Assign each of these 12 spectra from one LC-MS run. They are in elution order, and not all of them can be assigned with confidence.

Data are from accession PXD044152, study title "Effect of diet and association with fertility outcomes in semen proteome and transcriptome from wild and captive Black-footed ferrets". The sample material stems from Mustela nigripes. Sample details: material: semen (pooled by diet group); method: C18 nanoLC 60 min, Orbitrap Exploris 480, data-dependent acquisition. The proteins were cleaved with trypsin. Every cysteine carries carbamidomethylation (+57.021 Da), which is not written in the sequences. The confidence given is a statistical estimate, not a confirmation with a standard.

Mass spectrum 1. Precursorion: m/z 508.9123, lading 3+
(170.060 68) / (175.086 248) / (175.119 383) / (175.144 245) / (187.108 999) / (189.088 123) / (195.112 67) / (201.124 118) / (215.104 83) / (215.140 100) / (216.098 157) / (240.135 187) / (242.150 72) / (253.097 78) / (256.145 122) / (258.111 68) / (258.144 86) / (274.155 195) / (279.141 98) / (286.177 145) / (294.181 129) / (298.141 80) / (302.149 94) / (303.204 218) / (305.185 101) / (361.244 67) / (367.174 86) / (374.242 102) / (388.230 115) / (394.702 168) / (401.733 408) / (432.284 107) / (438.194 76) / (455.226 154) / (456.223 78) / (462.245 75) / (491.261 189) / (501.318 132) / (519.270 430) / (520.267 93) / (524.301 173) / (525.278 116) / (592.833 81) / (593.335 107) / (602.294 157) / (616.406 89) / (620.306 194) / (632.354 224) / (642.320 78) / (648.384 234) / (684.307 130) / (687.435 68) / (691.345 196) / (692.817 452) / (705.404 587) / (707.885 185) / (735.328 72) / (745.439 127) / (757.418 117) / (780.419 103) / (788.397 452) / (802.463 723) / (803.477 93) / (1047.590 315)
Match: EKTNFDPAEWGTK isolated at M+2 0.99
Fragment ions:
b2-H2O	240.135
b2	258.144
y3	305.185
y7 2+	394.702
b4-H2O	455.226
y4	491.261
b5-H2O	602.294
b5	620.306
y6	691.345
b6	735.328
y7	788.397

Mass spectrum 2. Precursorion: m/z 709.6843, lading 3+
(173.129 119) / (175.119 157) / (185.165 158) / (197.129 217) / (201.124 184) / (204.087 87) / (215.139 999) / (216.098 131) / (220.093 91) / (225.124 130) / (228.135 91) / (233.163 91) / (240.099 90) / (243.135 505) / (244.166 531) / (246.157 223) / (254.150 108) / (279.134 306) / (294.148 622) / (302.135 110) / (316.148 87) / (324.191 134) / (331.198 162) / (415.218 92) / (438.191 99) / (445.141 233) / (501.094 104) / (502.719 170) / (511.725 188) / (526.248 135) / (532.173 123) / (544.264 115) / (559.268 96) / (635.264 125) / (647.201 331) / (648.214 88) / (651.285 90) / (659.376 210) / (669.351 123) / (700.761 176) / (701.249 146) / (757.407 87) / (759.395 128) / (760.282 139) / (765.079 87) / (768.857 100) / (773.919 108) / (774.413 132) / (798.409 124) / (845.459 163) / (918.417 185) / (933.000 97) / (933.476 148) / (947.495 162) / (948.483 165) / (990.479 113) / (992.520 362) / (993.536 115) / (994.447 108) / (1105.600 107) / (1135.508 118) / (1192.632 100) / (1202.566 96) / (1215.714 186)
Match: FN[Deamidated]GGGHINHSIFWTNLSPK 0.60; alternatively FNGGGHIN[Deamidated]HSIFWTNLSPK 0.25; alternatively something unlisted 0.15
Fragment ions (best match):
y2	244.166
y3	331.198
b10-H2O 2+	502.719
b10 2+	511.725
b11-H2O 2+	559.268
y6	659.376
y7	845.459
y18 2+	990.479
y8	992.520
y9	1105.600
b11	1135.508
y10	1192.632

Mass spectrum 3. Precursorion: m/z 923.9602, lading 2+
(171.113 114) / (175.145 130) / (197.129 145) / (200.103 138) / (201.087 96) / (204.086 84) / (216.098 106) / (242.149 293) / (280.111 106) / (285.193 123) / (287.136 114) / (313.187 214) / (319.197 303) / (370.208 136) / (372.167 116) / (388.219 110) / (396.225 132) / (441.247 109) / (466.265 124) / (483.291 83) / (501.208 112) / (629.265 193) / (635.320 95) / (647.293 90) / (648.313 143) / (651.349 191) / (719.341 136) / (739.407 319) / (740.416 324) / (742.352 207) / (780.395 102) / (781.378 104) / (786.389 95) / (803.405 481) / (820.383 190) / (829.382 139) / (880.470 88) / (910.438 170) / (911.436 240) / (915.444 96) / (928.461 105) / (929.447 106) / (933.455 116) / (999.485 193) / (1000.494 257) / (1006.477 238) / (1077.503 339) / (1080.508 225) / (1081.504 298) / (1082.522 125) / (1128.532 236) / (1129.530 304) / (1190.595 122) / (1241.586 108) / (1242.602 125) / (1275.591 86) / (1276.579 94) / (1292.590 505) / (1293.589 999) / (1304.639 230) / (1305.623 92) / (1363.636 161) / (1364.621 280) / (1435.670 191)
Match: GIIQAAPDGGWEGQATFK isolated at M+1 0.90
Fragment ions:
b2	171.113
y4	466.265
b5	483.291
y6	651.349
y7	780.395
y9-NH3	1006.477
y10	1080.508
y10 isotope	1081.504
y12	1292.590
y12 isotope	1293.589
y13	1363.636

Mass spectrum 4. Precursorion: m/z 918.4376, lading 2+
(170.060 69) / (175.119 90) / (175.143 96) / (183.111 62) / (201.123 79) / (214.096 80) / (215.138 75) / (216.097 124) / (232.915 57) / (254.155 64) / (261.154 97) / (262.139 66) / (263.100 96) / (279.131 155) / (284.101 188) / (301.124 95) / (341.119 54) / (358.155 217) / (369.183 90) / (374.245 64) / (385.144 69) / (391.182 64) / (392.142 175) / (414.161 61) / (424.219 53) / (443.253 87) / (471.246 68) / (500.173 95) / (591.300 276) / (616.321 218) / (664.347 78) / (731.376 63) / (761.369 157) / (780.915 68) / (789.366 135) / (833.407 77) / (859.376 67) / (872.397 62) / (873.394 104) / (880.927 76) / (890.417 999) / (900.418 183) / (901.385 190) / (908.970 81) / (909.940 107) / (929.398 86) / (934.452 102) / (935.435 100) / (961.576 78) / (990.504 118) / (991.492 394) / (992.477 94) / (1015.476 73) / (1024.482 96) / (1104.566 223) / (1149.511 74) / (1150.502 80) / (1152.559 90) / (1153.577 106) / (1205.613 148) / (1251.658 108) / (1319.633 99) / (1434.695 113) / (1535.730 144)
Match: WNTDNTLGTEISLEN[Deamidated]K 0.95
Fragment ions:
y2	262.139
b2-NH3	284.101
b2	301.124
b3-NH3	385.144
y3	391.182
b4-NH3	500.173
y5	591.300
precursor-NH3 2+	909.940
y9	991.492
y10	1104.566
y11	1205.613
y13	1434.695
y14	1535.730

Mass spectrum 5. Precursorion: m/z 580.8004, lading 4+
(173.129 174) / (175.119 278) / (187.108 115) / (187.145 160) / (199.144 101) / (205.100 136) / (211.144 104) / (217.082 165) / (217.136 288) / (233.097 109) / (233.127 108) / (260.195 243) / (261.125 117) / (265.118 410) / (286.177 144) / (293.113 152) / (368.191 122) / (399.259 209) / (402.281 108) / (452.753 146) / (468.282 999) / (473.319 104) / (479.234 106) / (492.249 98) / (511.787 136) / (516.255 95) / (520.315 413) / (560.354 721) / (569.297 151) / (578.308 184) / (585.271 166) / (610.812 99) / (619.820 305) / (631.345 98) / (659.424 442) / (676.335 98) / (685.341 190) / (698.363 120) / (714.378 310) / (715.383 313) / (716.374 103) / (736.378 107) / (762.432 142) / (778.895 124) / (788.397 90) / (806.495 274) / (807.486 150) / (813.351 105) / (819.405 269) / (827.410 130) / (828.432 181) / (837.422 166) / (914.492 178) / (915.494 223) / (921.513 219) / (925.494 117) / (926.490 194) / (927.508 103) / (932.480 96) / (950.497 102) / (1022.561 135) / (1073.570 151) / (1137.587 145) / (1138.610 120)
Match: NLHNVTGTLMTDTDFVSAVKR isolated at M+1 0.99
Fragment ions:
y1	175.119
y3	402.281
y8-NH3 2+	452.753
y4	473.319
b4	479.234
y9 2+	511.787
y5	560.354
y10 2+	569.297
b5	578.308
y11-H2O 2+	610.812
y11 2+	619.820
y6	659.424
y12-H2O 2+	676.335
y12 2+	685.341
b7	736.378
y7	806.495
b8-H2O	819.405
b8	837.422
y8	921.513
b9-H2O	932.480
b9	950.497
y9	1022.561
y10	1137.587

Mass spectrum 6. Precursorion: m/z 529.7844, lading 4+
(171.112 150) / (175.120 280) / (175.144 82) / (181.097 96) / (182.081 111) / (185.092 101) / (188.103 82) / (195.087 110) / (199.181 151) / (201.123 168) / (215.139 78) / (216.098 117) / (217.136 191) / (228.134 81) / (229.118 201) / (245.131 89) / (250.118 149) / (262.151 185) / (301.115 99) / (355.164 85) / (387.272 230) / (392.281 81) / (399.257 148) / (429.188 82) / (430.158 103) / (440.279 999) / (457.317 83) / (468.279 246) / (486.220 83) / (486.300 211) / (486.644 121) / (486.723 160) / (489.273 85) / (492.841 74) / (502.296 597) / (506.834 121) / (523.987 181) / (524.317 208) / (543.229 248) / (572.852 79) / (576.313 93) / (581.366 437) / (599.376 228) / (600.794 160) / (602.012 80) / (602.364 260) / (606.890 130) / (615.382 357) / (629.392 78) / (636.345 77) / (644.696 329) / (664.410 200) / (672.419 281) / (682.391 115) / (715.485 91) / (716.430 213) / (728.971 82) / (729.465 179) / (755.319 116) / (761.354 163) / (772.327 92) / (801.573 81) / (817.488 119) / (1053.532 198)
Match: HGAYNPN[Deamidated]KIFGVTTLDIVR 0.85; alternatively something unlisted 0.15
Fragment ions:
y1	175.120
b2	195.087
y3	387.272
b4	429.188
y4	502.296
b5	543.229
b11 2+	600.794
y5	615.382
y6	716.430
b7	755.319

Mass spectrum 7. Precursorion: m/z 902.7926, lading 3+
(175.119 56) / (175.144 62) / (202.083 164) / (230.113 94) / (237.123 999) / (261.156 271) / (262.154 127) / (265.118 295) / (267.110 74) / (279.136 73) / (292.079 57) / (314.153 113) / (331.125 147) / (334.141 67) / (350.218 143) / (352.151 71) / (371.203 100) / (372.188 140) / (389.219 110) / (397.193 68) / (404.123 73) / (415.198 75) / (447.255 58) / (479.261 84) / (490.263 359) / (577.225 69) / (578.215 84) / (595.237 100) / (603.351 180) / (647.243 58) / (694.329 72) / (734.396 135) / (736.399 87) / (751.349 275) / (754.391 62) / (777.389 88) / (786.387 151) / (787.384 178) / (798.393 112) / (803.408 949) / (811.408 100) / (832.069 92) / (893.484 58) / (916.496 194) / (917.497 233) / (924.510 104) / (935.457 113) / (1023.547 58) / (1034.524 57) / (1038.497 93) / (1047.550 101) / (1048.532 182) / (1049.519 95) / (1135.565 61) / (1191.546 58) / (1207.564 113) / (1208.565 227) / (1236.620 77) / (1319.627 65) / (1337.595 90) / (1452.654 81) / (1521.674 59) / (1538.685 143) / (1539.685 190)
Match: VIHEQFGIVEGLM[Oxidation]TTVHSYTATQK isolated at M+1 0.90
Fragment ions:
b3	350.218
y4	447.255
b4	479.261
b6	754.391
y14 2+	777.389
y7	798.393
b7	811.408
y8	935.457
b9	1023.547
y9	1034.524
y10	1135.565
y11	1236.620

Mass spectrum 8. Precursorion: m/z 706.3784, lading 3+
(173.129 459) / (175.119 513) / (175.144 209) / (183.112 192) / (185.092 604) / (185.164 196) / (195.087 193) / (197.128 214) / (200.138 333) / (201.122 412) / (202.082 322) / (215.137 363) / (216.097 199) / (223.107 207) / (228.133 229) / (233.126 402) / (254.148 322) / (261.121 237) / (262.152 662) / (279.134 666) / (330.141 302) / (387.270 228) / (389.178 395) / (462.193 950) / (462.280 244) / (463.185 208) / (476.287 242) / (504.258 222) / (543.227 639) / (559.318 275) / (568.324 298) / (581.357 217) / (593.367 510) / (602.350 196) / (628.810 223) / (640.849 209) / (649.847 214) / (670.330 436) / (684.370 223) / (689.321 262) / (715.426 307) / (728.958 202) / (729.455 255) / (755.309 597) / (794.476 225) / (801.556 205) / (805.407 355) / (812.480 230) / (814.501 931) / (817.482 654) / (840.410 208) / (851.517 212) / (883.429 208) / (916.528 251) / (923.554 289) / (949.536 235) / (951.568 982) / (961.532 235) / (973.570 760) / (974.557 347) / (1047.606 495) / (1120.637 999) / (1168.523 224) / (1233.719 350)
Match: HGAYNPN[Deamidated]KIFGVTTLDIVR isolated at M+1 0.85; alternatively something unlisted 0.15
Fragment ions:
y1	175.119
b2	195.087
y3	387.270
b5	543.227
b7	755.309
y7	817.482
y8	916.528
y17 2+	961.532
y9	973.570
y10	1120.637
y11	1233.719

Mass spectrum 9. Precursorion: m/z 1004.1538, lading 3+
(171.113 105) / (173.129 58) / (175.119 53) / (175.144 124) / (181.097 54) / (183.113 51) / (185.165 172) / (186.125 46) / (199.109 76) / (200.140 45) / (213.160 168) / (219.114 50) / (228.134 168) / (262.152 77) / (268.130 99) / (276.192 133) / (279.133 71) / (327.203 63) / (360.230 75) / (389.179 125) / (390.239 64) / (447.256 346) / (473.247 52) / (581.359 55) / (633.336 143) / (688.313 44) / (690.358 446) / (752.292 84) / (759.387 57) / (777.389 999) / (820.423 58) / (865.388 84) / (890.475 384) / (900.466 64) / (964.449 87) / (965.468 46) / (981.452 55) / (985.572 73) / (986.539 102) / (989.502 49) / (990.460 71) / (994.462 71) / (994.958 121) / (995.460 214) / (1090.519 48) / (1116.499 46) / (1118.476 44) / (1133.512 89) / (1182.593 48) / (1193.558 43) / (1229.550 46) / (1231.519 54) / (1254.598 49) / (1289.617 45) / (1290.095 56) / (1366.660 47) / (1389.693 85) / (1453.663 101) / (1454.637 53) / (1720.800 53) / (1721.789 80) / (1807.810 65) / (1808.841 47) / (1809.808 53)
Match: VLFAAELSQMQTHVSDTSVVLSM[Oxidation]DNNR isolated at M+2 0.35; alternatively VLFAAELSQMQ[Deamidated]THVSDTSVVLSM[Oxidation]DNNR isolated at M+1 0.30; alternatively VLFAAELSQ[Deamidated]MQTHVSDTSVVLSM[Oxidation]DNNR isolated at M+1 0.25
Fragment ions (best match):
y1	175.119
a2	185.165
b2	213.160
b3	360.230
y6	752.292
y7	865.388
y8	964.449
y23 2+	1289.617
y13	1453.663

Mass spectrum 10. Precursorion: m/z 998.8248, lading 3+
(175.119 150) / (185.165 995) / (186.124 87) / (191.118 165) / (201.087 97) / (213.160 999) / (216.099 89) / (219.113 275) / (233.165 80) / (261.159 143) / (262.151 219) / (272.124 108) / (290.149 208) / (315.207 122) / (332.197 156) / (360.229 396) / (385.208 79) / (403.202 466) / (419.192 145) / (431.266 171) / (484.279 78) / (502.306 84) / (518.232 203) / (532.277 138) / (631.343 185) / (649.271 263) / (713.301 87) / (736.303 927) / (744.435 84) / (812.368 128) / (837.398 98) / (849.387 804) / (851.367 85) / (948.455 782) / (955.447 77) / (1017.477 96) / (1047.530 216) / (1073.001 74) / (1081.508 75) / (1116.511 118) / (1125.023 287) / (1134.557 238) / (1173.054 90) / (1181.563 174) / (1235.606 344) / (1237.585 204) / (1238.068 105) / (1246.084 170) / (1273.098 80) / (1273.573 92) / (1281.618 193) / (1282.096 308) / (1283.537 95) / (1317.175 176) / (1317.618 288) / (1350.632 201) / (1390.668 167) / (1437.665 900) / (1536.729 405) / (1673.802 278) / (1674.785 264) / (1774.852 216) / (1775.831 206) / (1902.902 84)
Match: VLFAAELSQMQTHVSDTSVVLSMDNNR isolated at M+2 0.99
Fragment ions:
y1	175.119
a2	185.165
internal-FA-CO	191.118
internal-AE	201.087
b2	213.160
internal-SQ	216.099
internal-FA	219.113
internal-LF-CO	233.165
internal-LF	261.159
internal-AAE	272.124
internal-FAA	290.149
internal-LFA	332.197
b3	360.229
internal-AAEL	385.208
y3	403.202
internal-FAAE	419.192
b4	431.266
b5	502.306
y4	518.232
b6	631.343
y5	649.271
y6	736.303
b7	744.435
y15 2+	837.398
y7	849.387
y8	948.455
y18 2+	1017.477
y9	1047.530
y19-NH3 2+	1073.001
y19 2+	1081.508
y20-NH3 2+	1116.511
y20 2+	1125.023
y10	1134.557
y21-NH3 2+	1173.054
y21 2+	1181.563
y11	1235.606
y22-NH3 2+	1237.585
y22 2+	1246.084
y23-NH3 2+	1273.098
y23 2+	1281.618
y12	1350.632
y25 2+	1390.668
y13	1437.665
y14	1536.729
y15	1673.802
y16	1774.852
y17	1902.902

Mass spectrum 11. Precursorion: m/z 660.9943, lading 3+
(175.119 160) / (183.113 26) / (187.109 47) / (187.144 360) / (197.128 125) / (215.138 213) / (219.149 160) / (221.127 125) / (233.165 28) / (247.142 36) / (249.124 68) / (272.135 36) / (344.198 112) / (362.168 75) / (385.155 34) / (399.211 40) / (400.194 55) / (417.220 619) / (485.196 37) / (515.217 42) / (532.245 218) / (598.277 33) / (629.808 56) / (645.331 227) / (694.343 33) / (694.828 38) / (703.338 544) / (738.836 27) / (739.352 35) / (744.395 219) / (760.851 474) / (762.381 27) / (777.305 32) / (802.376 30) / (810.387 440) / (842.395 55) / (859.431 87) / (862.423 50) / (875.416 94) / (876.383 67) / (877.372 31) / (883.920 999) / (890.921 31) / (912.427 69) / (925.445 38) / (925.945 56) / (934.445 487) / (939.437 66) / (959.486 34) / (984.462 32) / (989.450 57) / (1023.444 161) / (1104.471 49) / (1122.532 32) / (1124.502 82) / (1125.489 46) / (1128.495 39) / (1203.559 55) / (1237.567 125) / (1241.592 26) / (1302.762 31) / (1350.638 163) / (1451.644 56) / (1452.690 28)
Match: LTFVDFLTYDVLDQNR with a sodium ion in place of a proton (+21.982 Da); the site is not settled 0.90
Fragment ions:
y1	175.119
a2	187.144
b2-H2O	197.128
b2	215.138
internal-FV-CO	219.149
internal-TF-CO	221.127
internal-FV	247.142
internal-TF	249.124
y2-NH3	272.135
b3-H2O	344.198
y3-H2O	399.211
y3-NH3	400.194
y3	417.220
y4-NH3	515.217
y4	532.245
b5	598.277
y5	645.331
y6	744.395
y12 2+	760.851
y13 2+	810.387
y7-NH3	842.395
y7	859.431
y14-NH3 2+	875.416
y14 2+	883.920
y15-H2O 2+	925.445
y15-H2O 2+ isotope	925.945
y15 2+	934.445
b8	959.486
b9	1122.532
b10	1237.567

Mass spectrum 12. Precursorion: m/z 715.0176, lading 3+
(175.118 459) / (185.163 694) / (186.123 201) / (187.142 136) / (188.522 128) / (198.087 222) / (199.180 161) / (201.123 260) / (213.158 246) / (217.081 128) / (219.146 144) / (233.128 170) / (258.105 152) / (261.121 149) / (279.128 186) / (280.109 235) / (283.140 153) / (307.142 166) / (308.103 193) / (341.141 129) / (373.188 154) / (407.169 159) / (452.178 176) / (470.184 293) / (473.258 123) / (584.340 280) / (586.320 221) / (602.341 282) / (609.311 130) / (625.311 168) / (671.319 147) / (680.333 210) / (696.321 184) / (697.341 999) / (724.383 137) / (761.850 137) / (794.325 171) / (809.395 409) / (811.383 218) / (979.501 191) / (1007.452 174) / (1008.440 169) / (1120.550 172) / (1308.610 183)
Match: VICFVDVSTLNVEDKDCK isolated at M+2 0.99
Fragment ions:
a2	185.163
b2	213.158
y2	307.142
b3	373.188
y13 2+	761.850
y6	794.325
y14 2+	811.383
y8	1007.452
y9	1120.550
y11	1308.610